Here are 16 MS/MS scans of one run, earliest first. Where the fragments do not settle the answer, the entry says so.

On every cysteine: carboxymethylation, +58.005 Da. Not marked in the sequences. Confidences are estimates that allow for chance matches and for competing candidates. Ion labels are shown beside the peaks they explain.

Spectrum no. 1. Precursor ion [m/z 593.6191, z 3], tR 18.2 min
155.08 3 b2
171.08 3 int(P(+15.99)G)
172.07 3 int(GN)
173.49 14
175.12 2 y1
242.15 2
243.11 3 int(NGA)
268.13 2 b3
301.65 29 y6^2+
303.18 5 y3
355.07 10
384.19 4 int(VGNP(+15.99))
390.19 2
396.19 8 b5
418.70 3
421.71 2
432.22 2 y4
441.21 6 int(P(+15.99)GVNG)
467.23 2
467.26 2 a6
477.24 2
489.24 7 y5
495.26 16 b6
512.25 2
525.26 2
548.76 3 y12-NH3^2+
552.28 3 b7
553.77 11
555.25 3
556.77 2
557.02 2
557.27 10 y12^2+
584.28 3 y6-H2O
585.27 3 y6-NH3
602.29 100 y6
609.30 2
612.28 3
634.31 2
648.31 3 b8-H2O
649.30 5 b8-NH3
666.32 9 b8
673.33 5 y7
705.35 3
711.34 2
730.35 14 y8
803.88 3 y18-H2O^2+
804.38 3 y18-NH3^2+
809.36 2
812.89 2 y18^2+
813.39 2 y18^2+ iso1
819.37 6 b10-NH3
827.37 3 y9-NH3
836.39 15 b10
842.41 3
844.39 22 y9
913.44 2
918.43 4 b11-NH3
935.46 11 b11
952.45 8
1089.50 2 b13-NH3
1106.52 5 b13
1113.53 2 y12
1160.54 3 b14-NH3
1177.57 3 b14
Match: GPP(+15.99)GAVGNP(+15.99)GVNGAP(+15.99)GEAGR
Assignment confidence: 0.70
Competing matches: another sequence or form, 0.30

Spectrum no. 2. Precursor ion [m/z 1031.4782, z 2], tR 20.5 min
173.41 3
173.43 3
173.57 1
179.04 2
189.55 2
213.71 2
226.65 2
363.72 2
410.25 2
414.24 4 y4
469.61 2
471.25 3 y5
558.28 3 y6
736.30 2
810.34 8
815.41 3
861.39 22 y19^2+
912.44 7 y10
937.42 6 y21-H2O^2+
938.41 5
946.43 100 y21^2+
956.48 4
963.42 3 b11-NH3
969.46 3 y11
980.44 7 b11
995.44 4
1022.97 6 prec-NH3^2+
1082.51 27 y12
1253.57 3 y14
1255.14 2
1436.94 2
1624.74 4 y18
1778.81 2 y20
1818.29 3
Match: GLP(+15.99)GPP(+15.99)GSNGNP(+15.99)GPP(+15.99)GSSGPP(+15.99)GK
Assignment confidence: 0.65
Competing matches: another sequence or form, 0.35

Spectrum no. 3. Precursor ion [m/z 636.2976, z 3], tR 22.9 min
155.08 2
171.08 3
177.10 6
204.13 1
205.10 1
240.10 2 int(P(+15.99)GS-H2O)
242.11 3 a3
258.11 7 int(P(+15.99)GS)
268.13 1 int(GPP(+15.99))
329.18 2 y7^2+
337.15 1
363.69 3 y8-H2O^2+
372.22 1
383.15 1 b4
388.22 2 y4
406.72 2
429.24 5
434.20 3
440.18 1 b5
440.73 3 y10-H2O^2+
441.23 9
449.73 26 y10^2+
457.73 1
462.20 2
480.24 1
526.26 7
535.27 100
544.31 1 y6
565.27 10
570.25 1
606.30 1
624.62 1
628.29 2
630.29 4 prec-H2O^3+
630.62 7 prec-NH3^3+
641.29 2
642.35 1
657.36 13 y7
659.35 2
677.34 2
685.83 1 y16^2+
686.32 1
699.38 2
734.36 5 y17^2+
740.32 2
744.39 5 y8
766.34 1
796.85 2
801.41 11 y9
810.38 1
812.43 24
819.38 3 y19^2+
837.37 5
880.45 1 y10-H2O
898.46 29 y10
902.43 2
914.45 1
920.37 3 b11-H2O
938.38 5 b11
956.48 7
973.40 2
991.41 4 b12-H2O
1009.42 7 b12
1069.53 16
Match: DGPP(+15.99)GPP(+15.99)GSSGAPGSP(+15.99)GVSGPK
Assignment confidence: 0.70
Competing matches: another sequence or form, 0.30

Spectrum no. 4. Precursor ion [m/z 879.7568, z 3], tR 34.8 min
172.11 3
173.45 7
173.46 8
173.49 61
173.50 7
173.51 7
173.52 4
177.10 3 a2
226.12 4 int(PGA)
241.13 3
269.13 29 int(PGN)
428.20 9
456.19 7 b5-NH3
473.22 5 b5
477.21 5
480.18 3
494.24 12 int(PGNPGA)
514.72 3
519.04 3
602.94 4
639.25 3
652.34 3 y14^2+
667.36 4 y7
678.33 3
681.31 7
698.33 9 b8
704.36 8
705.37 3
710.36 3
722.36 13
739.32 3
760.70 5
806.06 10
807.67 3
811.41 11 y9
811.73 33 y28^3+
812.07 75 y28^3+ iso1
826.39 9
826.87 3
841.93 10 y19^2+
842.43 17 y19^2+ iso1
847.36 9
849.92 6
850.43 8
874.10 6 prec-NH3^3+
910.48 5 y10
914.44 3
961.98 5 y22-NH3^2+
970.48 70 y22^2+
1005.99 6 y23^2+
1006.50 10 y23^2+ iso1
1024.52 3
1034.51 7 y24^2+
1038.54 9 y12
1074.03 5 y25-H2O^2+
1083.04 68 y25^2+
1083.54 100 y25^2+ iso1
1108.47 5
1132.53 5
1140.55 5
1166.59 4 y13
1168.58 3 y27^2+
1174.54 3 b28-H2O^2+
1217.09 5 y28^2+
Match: GFPGNPGAP(+15.99)GSPGPAGHQGAVGSP(+15.99)GPAGPR
Assignment confidence: 0.15
Competing matches: GFPGNPGAPGSP(+15.99)GPAGHQGAVGSP(+15.99)GPAGPR, 0.15; another sequence or form, 0.70

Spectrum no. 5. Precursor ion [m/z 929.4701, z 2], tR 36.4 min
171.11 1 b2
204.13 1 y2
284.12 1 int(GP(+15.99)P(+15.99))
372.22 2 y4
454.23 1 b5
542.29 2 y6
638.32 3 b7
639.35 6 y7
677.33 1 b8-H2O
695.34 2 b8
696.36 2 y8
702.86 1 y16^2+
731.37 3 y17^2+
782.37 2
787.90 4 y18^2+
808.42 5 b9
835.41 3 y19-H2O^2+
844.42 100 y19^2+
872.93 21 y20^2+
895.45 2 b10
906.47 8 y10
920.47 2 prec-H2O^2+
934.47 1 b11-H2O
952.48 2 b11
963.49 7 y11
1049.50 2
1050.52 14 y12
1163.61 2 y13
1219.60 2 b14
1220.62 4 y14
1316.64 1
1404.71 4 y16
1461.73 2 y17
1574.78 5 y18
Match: IGP(+15.99)P(+15.99)GPSGISGPP(+15.99)GPP(+15.99)GPAGK
Assignment confidence: 0.70
Competing matches: another sequence or form, 0.30

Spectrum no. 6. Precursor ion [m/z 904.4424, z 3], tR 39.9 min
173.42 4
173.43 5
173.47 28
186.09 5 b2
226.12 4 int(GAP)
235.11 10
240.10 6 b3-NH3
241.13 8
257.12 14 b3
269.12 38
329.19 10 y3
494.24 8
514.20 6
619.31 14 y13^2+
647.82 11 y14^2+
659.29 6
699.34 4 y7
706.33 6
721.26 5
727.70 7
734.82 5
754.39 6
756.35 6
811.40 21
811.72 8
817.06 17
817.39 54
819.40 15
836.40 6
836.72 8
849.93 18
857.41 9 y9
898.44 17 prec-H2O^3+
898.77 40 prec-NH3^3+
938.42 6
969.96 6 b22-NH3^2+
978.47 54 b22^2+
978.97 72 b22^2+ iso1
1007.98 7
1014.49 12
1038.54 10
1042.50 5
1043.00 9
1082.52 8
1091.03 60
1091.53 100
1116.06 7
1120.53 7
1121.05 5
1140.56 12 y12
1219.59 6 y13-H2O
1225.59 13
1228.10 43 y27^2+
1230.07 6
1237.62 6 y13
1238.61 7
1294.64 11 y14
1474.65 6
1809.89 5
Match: QGAPGASGDRGPP(+15.99)GPVGPP(+15.99)GLTGPSGEPGR
Assignment confidence: 0.15
Competing matches: QGAP(+15.99)GASGDRGPPGPVGPP(+15.99)GLTGPSGEPGR, 0.15; another sequence or form, 0.70

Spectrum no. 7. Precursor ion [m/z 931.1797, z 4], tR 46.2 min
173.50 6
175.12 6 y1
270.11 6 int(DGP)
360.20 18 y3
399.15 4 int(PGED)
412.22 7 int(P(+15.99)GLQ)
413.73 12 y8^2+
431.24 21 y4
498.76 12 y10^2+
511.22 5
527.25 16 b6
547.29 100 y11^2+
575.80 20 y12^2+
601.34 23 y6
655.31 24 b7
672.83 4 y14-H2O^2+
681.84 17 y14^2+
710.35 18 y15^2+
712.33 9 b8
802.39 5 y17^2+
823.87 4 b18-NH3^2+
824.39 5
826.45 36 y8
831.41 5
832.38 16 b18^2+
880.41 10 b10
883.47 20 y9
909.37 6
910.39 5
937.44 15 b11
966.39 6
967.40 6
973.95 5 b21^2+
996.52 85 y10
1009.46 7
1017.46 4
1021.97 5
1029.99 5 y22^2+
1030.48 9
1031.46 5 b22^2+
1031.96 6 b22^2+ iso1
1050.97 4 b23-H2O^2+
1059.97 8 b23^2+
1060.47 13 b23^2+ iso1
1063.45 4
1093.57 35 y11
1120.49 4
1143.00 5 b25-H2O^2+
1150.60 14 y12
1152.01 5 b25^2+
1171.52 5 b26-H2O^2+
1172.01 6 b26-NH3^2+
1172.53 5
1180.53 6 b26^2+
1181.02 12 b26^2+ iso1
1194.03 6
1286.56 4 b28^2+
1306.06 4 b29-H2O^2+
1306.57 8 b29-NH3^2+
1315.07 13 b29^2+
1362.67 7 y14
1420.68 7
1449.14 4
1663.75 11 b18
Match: AGDP(+15.99)GLQGPAGP(+15.99)P(+15.99)GEKGEPGEDGPSGPDGPP(+15.99)GPQGLAGQR
Assignment confidence: 0.50
Competing matches: AGDP(+15.99)GLQGPAGPP(+15.99)GEKGEP(+15.99)GEDGPSGPDGPP(+15.99)GPQGLAGQR, 0.20; another sequence or form, 0.30

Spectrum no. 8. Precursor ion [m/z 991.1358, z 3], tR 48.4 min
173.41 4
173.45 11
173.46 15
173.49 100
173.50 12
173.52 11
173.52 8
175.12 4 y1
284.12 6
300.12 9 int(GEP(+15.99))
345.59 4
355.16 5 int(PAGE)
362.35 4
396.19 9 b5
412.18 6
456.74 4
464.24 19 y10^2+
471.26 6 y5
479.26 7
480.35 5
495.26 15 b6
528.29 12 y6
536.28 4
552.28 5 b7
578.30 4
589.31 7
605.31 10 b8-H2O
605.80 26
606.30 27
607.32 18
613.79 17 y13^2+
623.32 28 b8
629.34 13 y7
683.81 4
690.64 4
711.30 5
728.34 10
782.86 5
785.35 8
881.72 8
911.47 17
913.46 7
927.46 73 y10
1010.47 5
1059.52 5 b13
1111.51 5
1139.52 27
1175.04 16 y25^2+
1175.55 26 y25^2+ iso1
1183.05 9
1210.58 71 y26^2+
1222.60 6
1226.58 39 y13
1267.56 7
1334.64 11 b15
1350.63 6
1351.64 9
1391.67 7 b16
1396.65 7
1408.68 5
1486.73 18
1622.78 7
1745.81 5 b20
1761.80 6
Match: GPP(+15.99)GAVGAPGPQGFQGPAGEP(+15.99)GEP(+15.99)GQTGPAGAR
Assignment confidence: 0.25
Competing matches: GPP(+15.99)GAVGAPGPQGFQGP(+15.99)AGEPGEP(+15.99)GQTGPAGAR, 0.10; another sequence or form, 0.65

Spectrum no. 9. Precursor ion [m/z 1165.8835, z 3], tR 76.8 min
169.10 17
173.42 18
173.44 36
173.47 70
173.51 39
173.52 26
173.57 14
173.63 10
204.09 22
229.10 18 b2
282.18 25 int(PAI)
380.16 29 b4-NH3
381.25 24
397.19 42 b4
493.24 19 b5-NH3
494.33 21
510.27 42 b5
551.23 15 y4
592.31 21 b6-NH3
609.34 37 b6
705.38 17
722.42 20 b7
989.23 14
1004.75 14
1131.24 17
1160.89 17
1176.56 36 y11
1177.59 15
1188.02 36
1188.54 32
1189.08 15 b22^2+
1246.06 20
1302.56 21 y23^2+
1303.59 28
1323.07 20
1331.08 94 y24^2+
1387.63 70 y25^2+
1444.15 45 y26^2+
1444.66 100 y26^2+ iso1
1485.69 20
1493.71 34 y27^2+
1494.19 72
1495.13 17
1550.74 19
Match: NNPAIVIIGNN(+0.98)GQIQYDHQNDGANQALASCQR
Assignment confidence: 0.35
Competing matches: NNPAIVIIGNNGQIQYDHQN(+0.98)DGANQALASCQR, 0.25; NNPAIVIIGN(+0.98)NGQIQYDHQNDGANQALASCQR, 0.05; NNPAIVIIGNNGQIQYDHQ(+0.98)NDGANQALASCQR, 0.05; another sequence or form, 0.30

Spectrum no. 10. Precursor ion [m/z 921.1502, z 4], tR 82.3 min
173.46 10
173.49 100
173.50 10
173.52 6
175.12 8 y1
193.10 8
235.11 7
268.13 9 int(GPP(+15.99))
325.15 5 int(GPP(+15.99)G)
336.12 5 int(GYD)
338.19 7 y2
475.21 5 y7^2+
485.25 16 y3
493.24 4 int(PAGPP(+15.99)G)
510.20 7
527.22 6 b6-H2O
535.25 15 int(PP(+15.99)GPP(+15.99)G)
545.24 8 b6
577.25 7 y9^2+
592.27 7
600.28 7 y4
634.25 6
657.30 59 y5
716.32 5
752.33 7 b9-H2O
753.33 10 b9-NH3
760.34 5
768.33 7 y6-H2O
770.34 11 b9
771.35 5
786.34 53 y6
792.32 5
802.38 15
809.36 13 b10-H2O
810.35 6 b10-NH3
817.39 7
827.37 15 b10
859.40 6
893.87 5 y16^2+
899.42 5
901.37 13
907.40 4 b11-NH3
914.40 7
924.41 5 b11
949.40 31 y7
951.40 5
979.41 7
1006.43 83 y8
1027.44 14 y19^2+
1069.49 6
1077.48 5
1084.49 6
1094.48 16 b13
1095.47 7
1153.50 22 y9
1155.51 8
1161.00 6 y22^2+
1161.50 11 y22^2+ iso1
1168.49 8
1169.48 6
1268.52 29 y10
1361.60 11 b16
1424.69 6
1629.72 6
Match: GSQGSQGPAGPP(+15.99)GPP(+15.99)GPP(+15.99)GPP(+15.99)GPSGGGYDFGYEGDFYR
Assignment confidence: 0.35
Competing matches: another sequence or form, 0.65

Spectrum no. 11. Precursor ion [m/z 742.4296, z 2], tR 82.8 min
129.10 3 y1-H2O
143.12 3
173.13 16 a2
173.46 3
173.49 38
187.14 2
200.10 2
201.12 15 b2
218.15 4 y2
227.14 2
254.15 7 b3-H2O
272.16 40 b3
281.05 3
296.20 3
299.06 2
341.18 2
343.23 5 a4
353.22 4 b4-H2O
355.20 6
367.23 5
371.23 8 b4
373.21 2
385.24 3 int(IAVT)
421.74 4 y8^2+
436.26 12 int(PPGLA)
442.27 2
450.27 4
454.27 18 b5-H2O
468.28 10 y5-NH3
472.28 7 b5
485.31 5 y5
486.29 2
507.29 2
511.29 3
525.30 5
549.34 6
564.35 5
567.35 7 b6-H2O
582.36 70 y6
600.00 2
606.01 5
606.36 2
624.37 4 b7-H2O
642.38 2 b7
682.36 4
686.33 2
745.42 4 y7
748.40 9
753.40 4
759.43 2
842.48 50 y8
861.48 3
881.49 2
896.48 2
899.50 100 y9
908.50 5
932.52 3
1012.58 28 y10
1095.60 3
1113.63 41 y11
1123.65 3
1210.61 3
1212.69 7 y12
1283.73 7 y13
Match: SIAVTLGPYPPGLAK
Assignment confidence: 0.99
Backbone bonds with an ion: 10 of 14

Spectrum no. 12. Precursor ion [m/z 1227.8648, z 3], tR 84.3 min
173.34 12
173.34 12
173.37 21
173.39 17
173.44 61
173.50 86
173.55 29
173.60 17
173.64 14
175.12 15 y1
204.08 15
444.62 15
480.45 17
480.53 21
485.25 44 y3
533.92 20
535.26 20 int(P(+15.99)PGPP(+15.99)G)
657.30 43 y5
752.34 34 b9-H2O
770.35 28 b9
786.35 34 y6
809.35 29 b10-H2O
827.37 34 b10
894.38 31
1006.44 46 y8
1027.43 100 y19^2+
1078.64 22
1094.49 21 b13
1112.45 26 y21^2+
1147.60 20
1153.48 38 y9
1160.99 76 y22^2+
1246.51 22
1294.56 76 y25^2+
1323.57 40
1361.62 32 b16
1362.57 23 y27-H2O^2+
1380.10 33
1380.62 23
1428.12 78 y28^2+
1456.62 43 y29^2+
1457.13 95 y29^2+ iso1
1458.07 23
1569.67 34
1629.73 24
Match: GSQGSQGPAGP(+15.99)PGPP(+15.99)GPP(+15.99)GP(+15.99)PGPSGGGYDFGYEGDFYR
Assignment confidence: 0.10
Competing matches: GSQGSQGPAGPP(+15.99)GP(+15.99)PGPP(+15.99)GP(+15.99)PGPSGGGYDFGYEGDFYR, 0.10; GSQGSQGPAGP(+15.99)PGP(+15.99)PGPP(+15.99)GPP(+15.99)GPSGGGYDFGYEGDFYR, 0.10; another sequence or form, 0.70

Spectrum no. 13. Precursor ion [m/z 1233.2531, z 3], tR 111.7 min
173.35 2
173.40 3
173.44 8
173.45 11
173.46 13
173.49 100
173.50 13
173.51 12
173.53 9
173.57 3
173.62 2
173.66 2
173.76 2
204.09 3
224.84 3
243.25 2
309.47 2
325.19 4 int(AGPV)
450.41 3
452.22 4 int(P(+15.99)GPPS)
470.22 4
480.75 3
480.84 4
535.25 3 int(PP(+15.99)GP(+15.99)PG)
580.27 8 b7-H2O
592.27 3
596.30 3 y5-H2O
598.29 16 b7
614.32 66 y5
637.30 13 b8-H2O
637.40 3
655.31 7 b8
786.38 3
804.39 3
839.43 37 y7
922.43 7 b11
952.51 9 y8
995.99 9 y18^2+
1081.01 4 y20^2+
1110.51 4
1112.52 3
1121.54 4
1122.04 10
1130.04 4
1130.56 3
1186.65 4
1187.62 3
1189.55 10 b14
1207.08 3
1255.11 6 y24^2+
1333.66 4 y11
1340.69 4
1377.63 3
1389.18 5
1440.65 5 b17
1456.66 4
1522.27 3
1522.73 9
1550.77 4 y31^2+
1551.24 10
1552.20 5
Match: TGDAGPVGPP(+15.99)GP(+15.99)PGPPGPP(+15.99)GPPSGGFDFSFLPQP(+15.99)PQEK
Assignment confidence: 0.15
Competing matches: TGDAGPVGP(+15.99)PGPP(+15.99)GPPGPP(+15.99)GPPSGGFDFSFLPQP(+15.99)PQEK, 0.15; TGDAGPVGP(+15.99)PGP(+15.99)PGPP(+15.99)GPPGPPSGGFDFSFLPQP(+15.99)PQEK, 0.05; another sequence or form, 0.65

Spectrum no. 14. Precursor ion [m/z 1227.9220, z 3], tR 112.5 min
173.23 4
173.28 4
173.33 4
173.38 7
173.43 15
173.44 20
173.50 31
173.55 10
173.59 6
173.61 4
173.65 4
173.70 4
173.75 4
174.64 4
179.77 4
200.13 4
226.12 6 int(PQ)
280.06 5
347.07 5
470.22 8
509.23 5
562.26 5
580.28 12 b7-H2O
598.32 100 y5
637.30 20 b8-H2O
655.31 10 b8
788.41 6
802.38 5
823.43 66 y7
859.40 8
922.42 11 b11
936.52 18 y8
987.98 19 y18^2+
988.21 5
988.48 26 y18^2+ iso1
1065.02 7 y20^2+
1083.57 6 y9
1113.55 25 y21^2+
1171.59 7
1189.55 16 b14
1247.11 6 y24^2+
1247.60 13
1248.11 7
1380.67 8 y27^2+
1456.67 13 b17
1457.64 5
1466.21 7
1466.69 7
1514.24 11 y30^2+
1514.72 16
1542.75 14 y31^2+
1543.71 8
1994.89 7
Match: TGDAGPVGPP(+15.99)GP(+15.99)PGP(+15.99)PGPPGPPSGGFDFSFLPQPPQEK
Assignment confidence: 0.10
Competing matches: TGDAGPVGP(+15.99)PGPP(+15.99)GP(+15.99)PGPPGPPSGGFDFSFLPQPPQEK, 0.10; TGDAGPVGP(+15.99)PGP(+15.99)PGPP(+15.99)GPPGPPSGGFDFSFLPQPPQEK, 0.10; another sequence or form, 0.70

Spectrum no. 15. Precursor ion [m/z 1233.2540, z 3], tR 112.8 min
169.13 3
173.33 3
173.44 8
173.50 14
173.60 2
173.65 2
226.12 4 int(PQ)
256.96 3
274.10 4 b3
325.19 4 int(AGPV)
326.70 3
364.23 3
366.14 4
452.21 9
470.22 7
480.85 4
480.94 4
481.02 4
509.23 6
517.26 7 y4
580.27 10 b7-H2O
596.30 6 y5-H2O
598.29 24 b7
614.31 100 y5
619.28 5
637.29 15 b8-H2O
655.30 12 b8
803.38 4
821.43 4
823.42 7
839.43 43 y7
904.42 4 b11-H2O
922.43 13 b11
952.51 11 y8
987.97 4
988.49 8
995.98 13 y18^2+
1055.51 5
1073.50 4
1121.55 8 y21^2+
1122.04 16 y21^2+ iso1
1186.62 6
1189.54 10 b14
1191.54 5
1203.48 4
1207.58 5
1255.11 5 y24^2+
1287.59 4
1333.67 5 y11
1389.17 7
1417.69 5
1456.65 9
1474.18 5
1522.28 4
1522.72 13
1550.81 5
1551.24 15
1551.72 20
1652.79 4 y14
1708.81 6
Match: TGDAGPVGPP(+15.99)GP(+15.99)PGP(+15.99)PGPPGPPSGGFDFSFLPQPP(+15.99)QEK
Assignment confidence: 0.10
Competing matches: TGDAGPVGP(+15.99)PGPP(+15.99)GP(+15.99)PGPPGPPSGGFDFSFLPQPP(+15.99)QEK, 0.10; TGDAGPVGP(+15.99)PGP(+15.99)PGPP(+15.99)GPPGPPSGGFDFSFLPQPP(+15.99)QEK, 0.10; another sequence or form, 0.70

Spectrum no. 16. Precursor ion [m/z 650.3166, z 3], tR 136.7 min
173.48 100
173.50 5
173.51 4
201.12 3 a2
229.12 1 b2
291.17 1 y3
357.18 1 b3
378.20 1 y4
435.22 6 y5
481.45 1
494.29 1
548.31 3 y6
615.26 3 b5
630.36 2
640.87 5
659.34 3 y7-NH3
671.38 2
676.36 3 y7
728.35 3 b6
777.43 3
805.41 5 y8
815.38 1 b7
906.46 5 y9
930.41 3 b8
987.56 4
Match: N(+0.98)LQEEISDLTEQLGSSGK
Assignment confidence: 0.98
Backbone bonds with an ion: 13 of 17

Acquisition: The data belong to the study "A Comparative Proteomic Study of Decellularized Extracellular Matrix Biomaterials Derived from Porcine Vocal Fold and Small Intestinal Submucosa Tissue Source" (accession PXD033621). Taxonomy: Sus scrofa. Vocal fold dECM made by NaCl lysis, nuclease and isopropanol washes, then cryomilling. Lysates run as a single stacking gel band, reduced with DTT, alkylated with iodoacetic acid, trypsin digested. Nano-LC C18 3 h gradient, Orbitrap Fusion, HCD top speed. Conditions of this sample: material: vocal fold; treatment: decellularized. The digest was prepared with trypsin. Spectra were acquired on Orbitrap Fusion.